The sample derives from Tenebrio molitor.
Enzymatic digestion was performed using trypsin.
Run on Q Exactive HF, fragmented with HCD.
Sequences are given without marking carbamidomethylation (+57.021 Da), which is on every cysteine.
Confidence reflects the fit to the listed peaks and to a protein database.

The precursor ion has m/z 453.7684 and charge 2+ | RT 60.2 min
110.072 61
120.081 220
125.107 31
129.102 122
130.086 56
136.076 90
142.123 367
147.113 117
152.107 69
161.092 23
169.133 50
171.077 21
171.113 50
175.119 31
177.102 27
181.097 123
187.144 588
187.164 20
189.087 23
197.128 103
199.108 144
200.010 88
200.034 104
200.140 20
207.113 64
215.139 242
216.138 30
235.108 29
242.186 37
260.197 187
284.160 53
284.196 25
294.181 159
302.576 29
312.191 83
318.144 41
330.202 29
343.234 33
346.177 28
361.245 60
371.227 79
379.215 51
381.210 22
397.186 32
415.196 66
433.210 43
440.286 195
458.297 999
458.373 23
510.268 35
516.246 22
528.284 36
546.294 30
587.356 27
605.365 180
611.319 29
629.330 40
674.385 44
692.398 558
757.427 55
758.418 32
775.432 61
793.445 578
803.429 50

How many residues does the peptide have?
It contains 8 residues.

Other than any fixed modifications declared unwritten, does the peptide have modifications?
No modification to report.

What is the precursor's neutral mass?
(m/z − 1.00728) × 2 = 905.522 Da.

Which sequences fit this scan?
ITSFPTLK - 99%

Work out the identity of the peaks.
| m/z | ion |
|---|---|
| 147.113 | y1 |
| 260.197 | y2 |
| 361.245 | y3 |
| 458.297 | y4 |
| 605.365 | y5 |
| 692.398 | y6 |
| 793.445 | y7 |
| 215.139 | b2 |
| 546.294 | b5 |
| 129.102 | y1-H2O |
| 130.086 | y1-NH3 |
| 242.186 | y2-H2O |
| 343.234 | y3-H2O |
| 440.286 | y4-H2O |
| 587.356 | y5-H2O |
| 294.181 | y5-H2O++ |
| 674.385 | y6-H2O |
| 775.432 | y7-H2O |
| 197.128 | b2-H2O |
| 284.160 | b3-H2O |
| 528.284 | b5-H2O |
| 629.330 | b6-H2O |
| 187.144 | a2 |
| 161.092 | TS-CO internal |
| 171.077 | TS-H2O internal |
| 171.113 | PT-CO internal |
| 181.097 | PT-H2O internal |
| 189.087 | TS internal |
| 199.108 | PT internal |
| 207.113 | SF-CO internal |
| 235.108 | SF internal |
| 312.191 | PTL internal |
| 346.177 | FPT internal |
| 433.210 | TSFP internal |
| 120.081 | immonium F |

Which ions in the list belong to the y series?
y1, y2, y3, y4, y5, y6 and y7.

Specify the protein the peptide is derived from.
Protein disulfide-isomerase (GEV33_011482, A0A8J6HC11), residues 437 to 444.

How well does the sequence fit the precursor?
By calculation the m/z is 453.7684, which means an error of 0.0 ppm.